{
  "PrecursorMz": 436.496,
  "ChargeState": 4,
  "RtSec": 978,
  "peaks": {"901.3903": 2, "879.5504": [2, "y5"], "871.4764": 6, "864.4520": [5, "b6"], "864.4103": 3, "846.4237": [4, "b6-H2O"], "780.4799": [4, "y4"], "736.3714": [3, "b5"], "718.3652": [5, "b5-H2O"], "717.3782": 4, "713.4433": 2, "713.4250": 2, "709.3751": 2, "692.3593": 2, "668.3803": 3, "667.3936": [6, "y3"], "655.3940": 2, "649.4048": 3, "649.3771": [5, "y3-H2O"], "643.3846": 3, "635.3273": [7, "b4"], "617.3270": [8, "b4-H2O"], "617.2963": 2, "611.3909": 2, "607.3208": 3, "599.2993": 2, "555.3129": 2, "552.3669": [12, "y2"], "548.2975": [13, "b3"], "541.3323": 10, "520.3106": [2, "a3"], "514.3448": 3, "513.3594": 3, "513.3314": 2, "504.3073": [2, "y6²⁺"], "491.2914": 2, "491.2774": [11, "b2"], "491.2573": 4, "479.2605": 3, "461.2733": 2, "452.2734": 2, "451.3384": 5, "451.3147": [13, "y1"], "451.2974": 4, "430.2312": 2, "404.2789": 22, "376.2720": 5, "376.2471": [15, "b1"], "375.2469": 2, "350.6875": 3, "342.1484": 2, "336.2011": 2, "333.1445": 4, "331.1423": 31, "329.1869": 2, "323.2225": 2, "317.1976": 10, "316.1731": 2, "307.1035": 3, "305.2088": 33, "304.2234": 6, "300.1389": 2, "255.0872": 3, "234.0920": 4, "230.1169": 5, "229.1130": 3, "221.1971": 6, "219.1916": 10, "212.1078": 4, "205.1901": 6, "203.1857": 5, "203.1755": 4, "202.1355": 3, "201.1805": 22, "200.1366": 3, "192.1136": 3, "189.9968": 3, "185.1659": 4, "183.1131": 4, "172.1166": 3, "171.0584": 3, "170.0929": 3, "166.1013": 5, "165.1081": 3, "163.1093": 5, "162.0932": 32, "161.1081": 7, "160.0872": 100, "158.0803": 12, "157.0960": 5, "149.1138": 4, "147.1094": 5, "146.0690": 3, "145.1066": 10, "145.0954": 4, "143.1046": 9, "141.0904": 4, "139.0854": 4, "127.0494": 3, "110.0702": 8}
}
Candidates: {"[iTRAQ8plex]-ADGSTQVIDTK[iTRAQ8plex]": "very high"}
PTMs: an iTRAQ 8-plex tag on the N-terminus and an iTRAQ 8-plex tag on K11
Formula: C60[13C]14H127N19[15N]2O26
Share of listed intensity explained: 18%
Bond coverage: 10 of 10
Species: Mus musculus
Precursor neutral mass: 1741.955 Da
Order taken from the database: none

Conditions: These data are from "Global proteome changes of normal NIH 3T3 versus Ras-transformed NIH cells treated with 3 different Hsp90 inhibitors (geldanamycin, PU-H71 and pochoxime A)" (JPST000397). The analysed material came from Mus musculus. Recorded for this sample: material: cultured fibroblast cells; time: 24 h treatment; medium: DMEM with 10% fetal bovine serum; mixed in run: normal NIH-3T3 and Ras-transformed NIH-3T3 cells treated with vehicle (DMSO), geldanamycin, PU-H71 or pochoxime A. Proteins were proteolysed with trypsin. Mass spectrometer: TripleTOF 5600.